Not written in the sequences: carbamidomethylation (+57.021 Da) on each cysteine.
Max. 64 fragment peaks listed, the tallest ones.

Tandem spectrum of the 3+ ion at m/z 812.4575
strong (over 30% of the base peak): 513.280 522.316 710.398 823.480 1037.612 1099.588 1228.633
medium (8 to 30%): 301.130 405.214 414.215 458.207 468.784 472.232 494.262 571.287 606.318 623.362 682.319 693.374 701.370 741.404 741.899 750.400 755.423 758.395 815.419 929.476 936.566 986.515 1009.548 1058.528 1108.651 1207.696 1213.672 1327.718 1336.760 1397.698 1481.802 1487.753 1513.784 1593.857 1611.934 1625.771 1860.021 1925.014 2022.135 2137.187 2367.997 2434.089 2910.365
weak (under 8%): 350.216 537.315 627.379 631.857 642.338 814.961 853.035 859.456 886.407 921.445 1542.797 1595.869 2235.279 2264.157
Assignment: YHIVPFTQLEVATLISTPHIR
Certainty: 90%
Modified residues: none
Theoretical neutral mass: 2434.3373 Da
Bond coverage: 13 of 20
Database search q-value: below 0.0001
Protein: Stabilin-2 (STAB2, Q8WWQ8)
Protein positions: 589-609
Precursor neutral mass: 2434.351 Da
Order taken from the database: Y1-H2, P5-Q8, P18-R21
Peak assignments: 301.130: b2, 414.215: b3, 468.784: y8^2+, 513.280: b4, 522.316: y4, 606.318: b10-NH3^2+, 623.362: y5, 693.374: y6-NH3, 710.398: y6, 741.404: b13-H2O^2+, 750.400: b13^2+, 823.480: y7, 936.566: y8, 986.515: b8, 1037.612: y9, 1099.588: b9, 1108.651: y10, 1228.633: b10, 1327.718: b11, 1336.760: y12, 1481.802: b13-H2O, 1595.869: b14-NH3, 2022.135: y18

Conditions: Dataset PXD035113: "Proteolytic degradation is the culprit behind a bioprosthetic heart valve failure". The sample was prepared from Homo sapiens. Cleavage enzyme: trypsin. Acquisition was done on maXis.